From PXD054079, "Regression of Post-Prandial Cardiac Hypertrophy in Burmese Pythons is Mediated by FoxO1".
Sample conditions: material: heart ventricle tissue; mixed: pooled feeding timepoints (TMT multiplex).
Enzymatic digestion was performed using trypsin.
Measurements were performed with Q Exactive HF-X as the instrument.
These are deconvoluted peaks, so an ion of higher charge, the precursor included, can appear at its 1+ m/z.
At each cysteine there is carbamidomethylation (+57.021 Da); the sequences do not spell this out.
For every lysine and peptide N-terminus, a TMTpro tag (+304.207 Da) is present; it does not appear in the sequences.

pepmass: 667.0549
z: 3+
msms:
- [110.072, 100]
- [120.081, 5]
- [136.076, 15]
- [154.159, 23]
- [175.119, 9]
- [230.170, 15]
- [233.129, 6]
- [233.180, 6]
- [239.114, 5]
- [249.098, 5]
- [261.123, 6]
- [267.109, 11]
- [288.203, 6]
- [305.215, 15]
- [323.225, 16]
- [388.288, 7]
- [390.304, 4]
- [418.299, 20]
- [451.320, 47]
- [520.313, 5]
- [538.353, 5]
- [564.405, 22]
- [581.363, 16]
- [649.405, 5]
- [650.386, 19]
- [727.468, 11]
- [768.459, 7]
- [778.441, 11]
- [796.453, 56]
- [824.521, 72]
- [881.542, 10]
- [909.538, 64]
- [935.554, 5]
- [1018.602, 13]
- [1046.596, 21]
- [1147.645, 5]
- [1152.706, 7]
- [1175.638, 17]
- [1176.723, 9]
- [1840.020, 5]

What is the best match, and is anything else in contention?
LYSQLHEPYLK (99%)

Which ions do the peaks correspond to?
- y1, 451.320
- y2, 564.405
- y3, 727.468
- y4, 824.521
- b1, 418.299
- b2, 581.363
- b4, 796.453
- b5, 909.538
- b6, 1046.596
- b7, 1175.638
- y5-H2O, 935.554
- b3-H2O, 650.386
- b4-H2O, 778.441
- a1, 390.304
- a4, 768.459
- a5, 881.542
- a6, 1018.602
- a7, 1147.645
- internal PY-CO, 233.129
- internal HE-CO, 239.114
- internal HE-H2O, 249.098
- internal PY, 261.123
- internal HE, 267.109
- Imm-H, 110.072
- Imm-Y, 136.076
- whole tag, 305.215

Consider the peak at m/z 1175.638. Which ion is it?
For m/z 1175.638, the assignment is b7: the first 7 residues (LYSQLHE), charge 1+.

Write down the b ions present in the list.
b1, b2, b4, b5, b6 and b7.

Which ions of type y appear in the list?
y1, y2, y3 and y4.